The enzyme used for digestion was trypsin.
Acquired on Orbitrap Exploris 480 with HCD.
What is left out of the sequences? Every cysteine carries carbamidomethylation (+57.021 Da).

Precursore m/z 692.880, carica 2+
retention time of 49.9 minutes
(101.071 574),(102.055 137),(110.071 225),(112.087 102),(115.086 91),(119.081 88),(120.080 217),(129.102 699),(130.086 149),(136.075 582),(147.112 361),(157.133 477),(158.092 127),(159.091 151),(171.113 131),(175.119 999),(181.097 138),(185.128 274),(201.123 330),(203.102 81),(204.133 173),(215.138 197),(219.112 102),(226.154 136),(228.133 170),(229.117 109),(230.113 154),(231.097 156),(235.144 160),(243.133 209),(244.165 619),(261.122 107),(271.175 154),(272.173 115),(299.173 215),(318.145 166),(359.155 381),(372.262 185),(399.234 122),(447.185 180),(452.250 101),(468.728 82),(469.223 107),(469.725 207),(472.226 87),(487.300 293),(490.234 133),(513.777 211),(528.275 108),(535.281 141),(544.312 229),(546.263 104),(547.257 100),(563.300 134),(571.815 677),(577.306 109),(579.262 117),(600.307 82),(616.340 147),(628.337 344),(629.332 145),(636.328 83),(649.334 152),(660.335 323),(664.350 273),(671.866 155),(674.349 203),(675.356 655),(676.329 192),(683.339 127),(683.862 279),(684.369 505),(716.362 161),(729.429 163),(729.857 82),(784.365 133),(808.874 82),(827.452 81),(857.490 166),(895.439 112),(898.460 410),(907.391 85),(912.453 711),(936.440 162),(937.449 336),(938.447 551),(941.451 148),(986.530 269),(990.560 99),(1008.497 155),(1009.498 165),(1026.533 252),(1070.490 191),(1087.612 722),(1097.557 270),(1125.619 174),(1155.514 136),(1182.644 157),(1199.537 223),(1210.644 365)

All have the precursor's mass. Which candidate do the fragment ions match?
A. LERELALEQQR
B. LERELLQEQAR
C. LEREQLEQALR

C
In terms of matched b and y ions, the counts are 9 for A, 9 for B and 15 for C.

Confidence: firm
Peaks accounted for: 101.071: Imm-Q, 102.055: Imm-E, 112.087: Imm-R-NH3, 158.092: y1-NH3, 175.119: y1, 215.138: a2, 243.133: b2, 271.175: y2-NH3, 399.234: b3, 487.300: y4, 528.275: b4, 563.300: y9-NH3++, 571.815: y9++, 616.340: y5, 636.328: y10++, 683.862: precursor-H2O++, 684.369: precursor-NH3++, 729.429: y6, 857.490: y7, 898.460: b7, 986.530: y8, 1008.497: b8-H2O, 1009.498: b8-NH3, 1026.533: b8, 1097.557: b9, 1125.619: y9-NH3, 1182.644: a10, 1210.644: b10
Another precursor seems to contribute: IGQPYIQVDPKK/2 at m/z 693.39, with 147.112: y1, 171.113: b2, 299.173: b3, 372.262: y3, 990.560: y8, 1087.612: y9